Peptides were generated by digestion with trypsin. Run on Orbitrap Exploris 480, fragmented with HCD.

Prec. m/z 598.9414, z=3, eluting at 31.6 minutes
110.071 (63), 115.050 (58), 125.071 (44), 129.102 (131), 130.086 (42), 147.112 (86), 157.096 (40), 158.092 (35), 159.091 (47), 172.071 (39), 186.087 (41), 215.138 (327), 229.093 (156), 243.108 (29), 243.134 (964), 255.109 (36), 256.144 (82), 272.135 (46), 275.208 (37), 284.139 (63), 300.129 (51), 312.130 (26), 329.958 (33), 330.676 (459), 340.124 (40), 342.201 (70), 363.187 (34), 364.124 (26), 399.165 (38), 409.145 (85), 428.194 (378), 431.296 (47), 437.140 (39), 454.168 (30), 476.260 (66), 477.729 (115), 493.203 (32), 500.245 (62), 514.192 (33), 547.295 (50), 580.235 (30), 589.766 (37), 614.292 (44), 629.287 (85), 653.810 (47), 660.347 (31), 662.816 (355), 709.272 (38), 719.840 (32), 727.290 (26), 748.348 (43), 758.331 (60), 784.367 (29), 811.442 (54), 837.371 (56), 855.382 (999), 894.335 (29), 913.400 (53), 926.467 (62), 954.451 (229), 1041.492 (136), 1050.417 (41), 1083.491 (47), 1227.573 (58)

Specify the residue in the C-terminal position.
Lysine [K].

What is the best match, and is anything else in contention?
GGNAGNPWDDGAHDGVKK
P(correct): 99%
Competing matches: none in contention

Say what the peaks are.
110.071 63 immonium H
115.050 58 b2
125.071 44 ?
129.102 131 y1-H2O
130.086 42 y1-NH3
147.112 86 y1
157.096 40 ?
158.092 35 ?
159.091 47 immonium W
172.071 39 ?
186.087 41 ?
215.138 327 ?
229.093 156 b3
243.108 29 internal GNA
243.134 964 ?
255.109 36 ?
256.144 82 ?
272.135 46 a4
275.208 37 y2
284.139 63 ?
300.129 51 b4
312.130 26 ?
329.958 33 ?
330.676 459 ?
340.124 40 b5-NH3
342.201 70 ?
363.187 34 ?
364.124 26 ?
399.165 38 internal PWD
409.145 85 ?
428.194 378 ?
431.296 47 y4
437.140 39 ?
454.168 30 b6-NH3
476.260 66 ?
477.729 115 ?
493.203 32 ?
500.245 62 ?
514.192 33 internal PWDD
547.295 50 ?
580.235 30 ?
589.766 37 ?
614.292 44 y11++
629.287 85 ?
653.810 47 y12-H2O++
660.347 31 ?
662.816 355 y12++
709.272 38 ?
719.840 32 y13++
727.290 26 ?
748.348 43 y14++
758.331 60 ?
784.367 29 ?
811.442 54 y8
837.371 56 ?
855.382 999 ?
894.335 29 ?
913.400 53 ?
926.467 62 y9
954.451 229 ?
1041.492 136 y10
1050.417 41 ?
1083.491 47 ?
1227.573 58 y11

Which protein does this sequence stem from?
Jacalin-type lectin domain-containing protein (HID58_021552, A0ABQ8CWR9, Brassica napus), residues 221 to 238 (shared; other genes: 2).

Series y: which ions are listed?
y1, y2, y4, y8, y9, y10, y11, y12, y13 and y14.

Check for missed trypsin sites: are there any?
The enzyme failed to cut after K17, giving a count of 1.

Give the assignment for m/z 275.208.
Ion: y2. m/z: 275.208. Corresponds to the last 2 residues (KK), charge 1+.